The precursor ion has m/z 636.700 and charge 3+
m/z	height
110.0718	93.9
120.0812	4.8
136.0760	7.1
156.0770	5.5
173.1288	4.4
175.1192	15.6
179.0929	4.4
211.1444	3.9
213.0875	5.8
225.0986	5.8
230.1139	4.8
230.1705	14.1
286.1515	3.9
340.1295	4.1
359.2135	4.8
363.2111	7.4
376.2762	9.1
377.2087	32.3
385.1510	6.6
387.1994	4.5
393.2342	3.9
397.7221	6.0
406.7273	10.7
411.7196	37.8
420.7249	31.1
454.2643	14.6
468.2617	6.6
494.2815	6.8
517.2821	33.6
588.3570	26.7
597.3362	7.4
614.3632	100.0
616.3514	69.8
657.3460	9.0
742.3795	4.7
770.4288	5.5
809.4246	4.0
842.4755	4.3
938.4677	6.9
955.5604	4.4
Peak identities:
614.3632	y5
110.0718	Imm-H
616.3514	b4
411.7196	b6-18^2
517.2821	b3
377.2087	b5^2
420.7249	b6^2
588.3570	a4
175.1192	y1
230.1705	cleaved tag
597.3362	y5-17
468.2617	b7-18^2
213.0875	int. DP
225.0986	int. HS
359.2135	b1
230.1139	int. TQ
387.1994	y3-17
955.5604	y8
842.4755	y7
286.1515	y2-17
211.1444	int. PL
Possible peptides:
1. (+229.16)-ETGVHSLLIDPLTQR (prob. 0.99)
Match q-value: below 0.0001
Taxon: Mus musculus
Stretches of unproven order: T2-G3, I9-D10, P11-Q14

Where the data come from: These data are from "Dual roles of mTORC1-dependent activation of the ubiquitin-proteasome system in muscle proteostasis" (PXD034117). The analysed material came from Mus musculus. Proteomics of mouse muscle with chronic mTORC1 stimulation through muscle-specific Tsc1 deletion, with or without PKB/Akt stimulation, compared with controls. The study tests how mTORC1 drives ubiquitin-proteasome system stimulation and muscle atrophy. Sample details: material: skeletal muscle. The proteins had been digested by trypsin. Instrument = Q Exactive HF.